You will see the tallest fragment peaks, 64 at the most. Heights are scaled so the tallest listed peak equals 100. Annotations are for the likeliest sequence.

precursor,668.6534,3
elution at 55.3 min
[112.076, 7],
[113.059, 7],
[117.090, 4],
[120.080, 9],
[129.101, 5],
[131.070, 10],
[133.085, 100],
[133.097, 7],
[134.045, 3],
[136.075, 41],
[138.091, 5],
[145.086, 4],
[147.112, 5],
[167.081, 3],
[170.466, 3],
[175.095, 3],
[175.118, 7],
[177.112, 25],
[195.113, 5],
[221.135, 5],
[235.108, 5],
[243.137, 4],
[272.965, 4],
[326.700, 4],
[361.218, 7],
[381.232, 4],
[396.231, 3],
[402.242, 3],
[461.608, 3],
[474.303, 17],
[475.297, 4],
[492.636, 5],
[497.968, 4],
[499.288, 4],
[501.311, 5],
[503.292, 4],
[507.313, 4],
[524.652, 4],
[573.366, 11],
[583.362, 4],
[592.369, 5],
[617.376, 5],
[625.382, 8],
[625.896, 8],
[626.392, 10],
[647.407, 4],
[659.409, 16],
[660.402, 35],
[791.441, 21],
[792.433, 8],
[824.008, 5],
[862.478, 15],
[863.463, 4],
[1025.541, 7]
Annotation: y_1 at 175.12, y_3 at 361.22, y_4 at 474.30, y_5 at 573.37, y_6 at 660.40, y_7 at 791.44, y_8 at 862.48, y_9 at 1025.54, imm(F) at 120.08, imm(Y) at 136.08
Candidate peptides: {"EMQNSFLEYAMSVIVSR": 0.99}
Calculated monoisotopic mass: 2002.9492 Da
Matched intensity: 33%
Bonds covered: 8 of 16
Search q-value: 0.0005
Order taken from the database: E1-E8, V15-S16

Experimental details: Proteins were digested with trypsin. MS/MS on Orbitrap Exploris 480, fragmentation by HCD.